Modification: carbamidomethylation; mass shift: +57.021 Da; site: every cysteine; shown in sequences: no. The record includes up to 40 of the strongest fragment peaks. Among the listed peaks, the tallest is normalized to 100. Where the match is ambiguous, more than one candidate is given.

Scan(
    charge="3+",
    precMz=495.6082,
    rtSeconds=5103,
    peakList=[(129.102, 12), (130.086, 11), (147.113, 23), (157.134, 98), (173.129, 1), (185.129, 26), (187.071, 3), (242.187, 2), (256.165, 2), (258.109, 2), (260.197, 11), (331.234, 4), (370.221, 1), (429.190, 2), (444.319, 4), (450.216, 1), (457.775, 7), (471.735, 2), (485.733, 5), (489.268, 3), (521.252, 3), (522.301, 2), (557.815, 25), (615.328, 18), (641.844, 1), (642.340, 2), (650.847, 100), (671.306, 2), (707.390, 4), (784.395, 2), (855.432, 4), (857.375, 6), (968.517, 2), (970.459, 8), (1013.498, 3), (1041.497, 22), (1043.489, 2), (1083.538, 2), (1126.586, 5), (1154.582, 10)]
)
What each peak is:
147.113 y1 +K
260.197 y2 +I
331.234 y3 +A
444.319 y4 +L
457.775 y8^2+
522.301 y9^2+ +E
557.815 y10^2+ +A
615.328 y11^2+ +D
650.847 y12^2+ +A
707.390 y13^2+ +I
185.129 b2 +AI
256.165 b3 +A
855.432 b8
1041.497 b10 +GE
521.252 b10^2+
1154.582 b11 +L
129.102 y1-H2O
130.086 y1-NH3
242.187 y2-H2O
641.844 y12-H2O^2+
642.340 y12-NH3^2+
157.134 a2
1013.498 a10
1126.586 a11
187.071 int(AD)
258.109 int(EQ)
Suggested sequence: AIADAEQRGELAIK
Match probability: 50%
Could also be: AIADAEQRGELALK (confidence 50%)
Measured neutral mass: 1483.803 Da

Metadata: The analysed material came from Homo sapiens. The sample: material: colorectal tissue, microdissected cells (FFPE); clinical group: normal mucosa. Peptide fragmentation: HCD.